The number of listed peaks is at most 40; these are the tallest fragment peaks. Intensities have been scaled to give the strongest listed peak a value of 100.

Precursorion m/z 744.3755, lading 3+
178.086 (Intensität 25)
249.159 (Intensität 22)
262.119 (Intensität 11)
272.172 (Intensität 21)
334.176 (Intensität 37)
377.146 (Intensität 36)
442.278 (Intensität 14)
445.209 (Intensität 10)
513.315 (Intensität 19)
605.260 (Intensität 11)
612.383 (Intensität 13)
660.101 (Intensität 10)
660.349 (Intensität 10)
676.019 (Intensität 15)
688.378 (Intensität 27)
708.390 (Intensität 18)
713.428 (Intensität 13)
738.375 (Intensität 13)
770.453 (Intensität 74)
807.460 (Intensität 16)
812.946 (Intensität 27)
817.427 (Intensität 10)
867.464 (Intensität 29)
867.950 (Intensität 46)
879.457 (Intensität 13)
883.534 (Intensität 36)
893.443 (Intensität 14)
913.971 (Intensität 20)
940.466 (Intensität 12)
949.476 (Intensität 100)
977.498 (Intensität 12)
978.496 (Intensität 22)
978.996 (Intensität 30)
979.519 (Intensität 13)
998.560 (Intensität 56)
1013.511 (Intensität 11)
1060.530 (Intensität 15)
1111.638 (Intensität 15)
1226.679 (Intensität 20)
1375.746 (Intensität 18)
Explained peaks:
708.39: y6
807.46: y7 +V
1375.75: y12
688.38: y12(2+)
817.43: y14(2+) +EE
867.95: y15(2+) +T
949.48: y16(2+) +Y
334.18: b2 +FK(cm)
940.47: y16-18(2+)
738.38: precursor-18(3+)
First choice: FK(cm)YTEEPDLDKVYADVIK (40%)

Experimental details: Proteins were subjected to digestion with trypsin. Measured on Orbitrap Fusion.